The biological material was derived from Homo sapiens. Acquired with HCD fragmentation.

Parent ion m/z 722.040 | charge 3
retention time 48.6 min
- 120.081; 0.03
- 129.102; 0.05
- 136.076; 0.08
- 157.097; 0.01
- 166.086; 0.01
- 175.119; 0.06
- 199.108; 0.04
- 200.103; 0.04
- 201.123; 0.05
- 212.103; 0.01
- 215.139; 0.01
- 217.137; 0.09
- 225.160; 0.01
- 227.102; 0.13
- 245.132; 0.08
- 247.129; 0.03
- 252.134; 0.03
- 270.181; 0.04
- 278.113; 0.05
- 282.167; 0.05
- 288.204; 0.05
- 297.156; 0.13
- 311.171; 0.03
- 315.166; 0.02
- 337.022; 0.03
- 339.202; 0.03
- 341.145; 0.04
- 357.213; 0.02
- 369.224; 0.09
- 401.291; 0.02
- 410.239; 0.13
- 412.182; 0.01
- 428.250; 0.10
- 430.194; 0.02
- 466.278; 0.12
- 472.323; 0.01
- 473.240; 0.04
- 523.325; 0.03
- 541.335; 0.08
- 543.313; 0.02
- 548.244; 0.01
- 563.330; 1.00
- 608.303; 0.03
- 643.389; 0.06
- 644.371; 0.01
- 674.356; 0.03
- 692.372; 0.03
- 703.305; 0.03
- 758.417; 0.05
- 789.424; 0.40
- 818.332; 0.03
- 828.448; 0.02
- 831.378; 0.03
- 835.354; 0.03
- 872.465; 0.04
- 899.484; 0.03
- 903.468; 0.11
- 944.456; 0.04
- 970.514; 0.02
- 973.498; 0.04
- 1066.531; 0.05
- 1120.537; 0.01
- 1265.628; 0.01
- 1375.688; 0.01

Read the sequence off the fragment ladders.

Neutral precursor mass: 2163.098 Da, from m/z 722.040 at charge 3+.

y ions: C-terminus first, starting mass water plus a proton (19.018):
y1 175.119: +156.101 = R
y3 369.224: +194.105 = tentatively P + P
y4 466.278: +97.054 = P
y5 563.330: +97.052 = P
y6 692.372: +129.042 = E
y7 789.424: +97.052 = P
y8 903.468: +114.044 = N
y9 1066.531: +163.063 = Y
y11 1265.628: +199.097 = possibly A + Q (order not shown)
Beyond the last y ion, up to the whole peptide (MH+): 898.48 = an unread stretch

Series: b; read from: N-terminus; start: a proton (1.007):
b 157.097: +156.090 = possibly R, or G + V (order not shown)
b 270.181: +113.084 = L/I
b 357.213: +87.032 = S
b 428.250: +71.037 = A
b 541.335: +113.085 = L/I
b 828.448: +287.113 = possibly T + W (order not shown)
b 899.484: +71.036 = A
b 970.514: +71.030 = A
b 1375.688: +405.174 = an unread stretch

Joining the ladders at b 970.514 and y 1066.531: 128.07 = Q

Partial sequence: [gap 156.090]LSAL[gap 287.113]AAQYNPEPP[gap 194.105]R. Read L as L or I.

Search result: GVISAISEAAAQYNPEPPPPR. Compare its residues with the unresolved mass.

156.090: GV, 156.090 by calculation
287.113: SEA, 287.112 by calculation
194.105: PP, 194.106 by calculation
Total: 2163.096 Da calculated, 2163.098 Da from the precursor.

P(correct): 0.99
Peak labels:
ion	m/z
a2	129.102
immonium Y	136.076
b2	157.097
y1	175.119
internal PE-CO	199.108
internal AQ	200.103
internal IS	201.123
internal NP	212.103
internal PE	227.102
b3	270.181
internal YN	278.113
y5 2+	282.167
b4-H2O	339.202
internal NPE	341.145
b4	357.213
y3	369.224
b5-H2O	410.239
b5	428.250
y4	466.278
b6-H2O	523.325
b6	541.335
y5	563.330
y6-H2O	674.356
y6	692.372
y7	789.424
b9	828.448
b10	899.484
y8	903.468
b11	970.514
y9	1066.531
y11	1265.628
b14	1375.688